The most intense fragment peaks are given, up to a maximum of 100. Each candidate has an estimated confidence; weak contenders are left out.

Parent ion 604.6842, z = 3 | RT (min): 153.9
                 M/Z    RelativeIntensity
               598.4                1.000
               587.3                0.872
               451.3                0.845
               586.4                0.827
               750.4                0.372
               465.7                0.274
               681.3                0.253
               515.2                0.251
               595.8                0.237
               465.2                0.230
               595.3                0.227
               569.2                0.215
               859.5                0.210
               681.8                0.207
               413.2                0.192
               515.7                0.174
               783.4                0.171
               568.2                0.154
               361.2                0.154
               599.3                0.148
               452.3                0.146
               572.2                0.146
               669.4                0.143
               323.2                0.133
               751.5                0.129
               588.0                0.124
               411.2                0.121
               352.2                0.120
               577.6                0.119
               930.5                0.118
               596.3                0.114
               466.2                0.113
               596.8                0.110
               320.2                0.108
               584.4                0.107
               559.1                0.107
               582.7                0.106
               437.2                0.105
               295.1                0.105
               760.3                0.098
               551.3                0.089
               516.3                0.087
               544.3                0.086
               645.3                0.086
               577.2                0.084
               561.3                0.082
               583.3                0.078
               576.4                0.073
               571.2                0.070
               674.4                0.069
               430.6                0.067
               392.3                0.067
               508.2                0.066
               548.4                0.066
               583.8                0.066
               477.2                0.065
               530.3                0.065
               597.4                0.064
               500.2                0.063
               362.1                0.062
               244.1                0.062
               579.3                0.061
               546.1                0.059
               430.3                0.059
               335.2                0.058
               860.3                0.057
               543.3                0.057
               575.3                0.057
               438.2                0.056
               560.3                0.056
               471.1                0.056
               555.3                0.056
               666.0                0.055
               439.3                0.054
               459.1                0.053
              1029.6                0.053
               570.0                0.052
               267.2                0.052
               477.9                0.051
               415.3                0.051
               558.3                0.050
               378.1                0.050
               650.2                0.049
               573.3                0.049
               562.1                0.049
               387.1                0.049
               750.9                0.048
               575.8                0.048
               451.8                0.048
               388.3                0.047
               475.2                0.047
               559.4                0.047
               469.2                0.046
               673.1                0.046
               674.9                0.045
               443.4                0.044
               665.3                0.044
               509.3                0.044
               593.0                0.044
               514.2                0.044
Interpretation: M[Oxidation]FGIPVVVAVNAFK[TMTpro] (confident, 99%)
Mods: oxidation on M1 and a TMTpro tag on K14 | Chemical formula: C80[13C]7H139N17[15N]2O20S | Mass error: -1.8 ppm | Matched intensity: 36% | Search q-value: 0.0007 | Source protein: C-1-tetrahydrofolate synthase, cytoplasmic (MTHFD1, P11586) | Location: 747-760 | Measured neutral mass: 1811.031 Da | Order taken from the database: M1-F2, P5-V6
Explained peaks:
267.2,a2
295.1,b2
352.2,b3
430.3,b8++
437.2,a4
451.3,y1
465.2,b4
465.7,b9++
515.2,b10++
544.3,b5-H2O
572.2,b11++
576.4,y8++
598.4,y2
599.3,y2 iso1
669.4,y3
674.4,y10++
681.3,b13++
760.3,b7
783.4,y4
859.5,b8
860.3,b8 iso1
930.5,b9
1029.6,b10

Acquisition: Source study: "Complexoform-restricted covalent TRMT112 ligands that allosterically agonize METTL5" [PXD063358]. The sample originates from Homo sapiens. Sample conditions: strain: Ramos; material: cells; extract: streptavidin enrichment of probe-labelled proteins (protein-directed ABPP); method: TMT multiplex, MS3, Orbitrap; multiplexed conditions: DMSO or competitors FWG-1A, FWG-1B, FWG-2A, FWG-2B (50 µM, 3 h) followed by alkyne probes FWG-3A, FWG-3B, FWG-4A, FWG-4B (10 µM, 1 h); fraction: 03. The digestion used trypsin. The fragments were produced by CID. MS2 resolution: low (0.5 m/z tolerance).